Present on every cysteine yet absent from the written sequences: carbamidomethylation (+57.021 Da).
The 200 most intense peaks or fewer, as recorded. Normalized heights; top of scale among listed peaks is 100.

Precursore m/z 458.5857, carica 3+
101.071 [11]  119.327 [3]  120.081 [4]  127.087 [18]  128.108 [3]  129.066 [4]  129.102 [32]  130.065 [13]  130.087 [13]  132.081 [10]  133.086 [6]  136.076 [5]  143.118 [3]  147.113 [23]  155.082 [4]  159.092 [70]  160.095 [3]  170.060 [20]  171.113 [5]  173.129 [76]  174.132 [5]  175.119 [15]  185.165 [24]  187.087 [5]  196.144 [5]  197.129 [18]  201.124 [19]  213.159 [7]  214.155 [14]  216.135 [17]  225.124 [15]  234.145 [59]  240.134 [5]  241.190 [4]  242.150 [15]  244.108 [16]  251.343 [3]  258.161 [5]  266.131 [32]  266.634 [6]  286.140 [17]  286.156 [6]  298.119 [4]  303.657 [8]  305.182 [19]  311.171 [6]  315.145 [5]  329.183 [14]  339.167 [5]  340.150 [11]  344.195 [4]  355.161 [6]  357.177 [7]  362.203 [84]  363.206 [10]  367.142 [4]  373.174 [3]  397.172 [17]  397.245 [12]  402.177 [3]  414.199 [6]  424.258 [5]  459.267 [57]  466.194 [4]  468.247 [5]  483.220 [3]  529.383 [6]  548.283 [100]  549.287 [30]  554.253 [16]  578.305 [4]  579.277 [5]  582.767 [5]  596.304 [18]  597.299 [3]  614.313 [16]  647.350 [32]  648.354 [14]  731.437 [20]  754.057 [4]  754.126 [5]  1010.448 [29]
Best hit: SIQLDGLVWGASK
ID confidence: secure
Next best: nothing close
PTMs: none
Chemical formula: C62H100N16O19
Precursor mass error: +0.1 ppm
Explained intensity: 68%
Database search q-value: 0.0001
Source protein: Elongation factor 1-delta (EEF1D, P29692)
Observed mass: 1372.735 Da
Order taken from the database: S1-I2, L4-G6
Labelled peaks: 147.113 is y1+; 234.145 is y2+; 305.182 is y3+; 362.203 is y4+; 548.283 is y5+; 647.350 is y6+; 201.124 is b2+; 329.183 is b3+; 614.313 is b6+; 129.102 is y1-H2O+; 130.087 is y1-NH3+; 216.135 is y2-H2O+; 344.195 is y4-H2O+; 266.131 is y5-NH3++; 311.171 is b3-H2O+; 424.258 is b4-H2O+; 596.304 is b6-H2O+; 173.129 is a2+; 129.066 is int GA; 143.118 is int GL-CO; 171.113 is int GL; 185.165 is int LV-CO; 213.159 is int LV; 214.155 is int IQ-CO; 242.150 is int IQ; 244.108 is int WG; 258.161 is int VW-CO; 286.140 is int LDG; 286.156 is int VW; 315.145 is int WGA; 357.177 is int QLD; 402.177 is int WGAS; 414.199 is int QLDG; 101.071 is immonium Q; 159.092 is immonium W; 160.095 is immonium W iso1; 174.132 is a2+ iso1; 266.634 is y5-NH3++ iso1; 363.206 is y4+ iso1; 549.287 is y5+ iso1; 648.354 is y6+ iso1

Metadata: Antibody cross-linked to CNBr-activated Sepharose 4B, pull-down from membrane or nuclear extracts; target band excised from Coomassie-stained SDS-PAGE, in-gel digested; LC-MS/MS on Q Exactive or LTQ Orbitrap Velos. The sample: material: SDS-PAGE gel band of immunoprecipitate; treatment: immunoprecipitation with monoclonal antibody; extract: antibody pull-down, in-gel digest. The proteins were cleaved with trypsin. Fragmentation was done with HCD.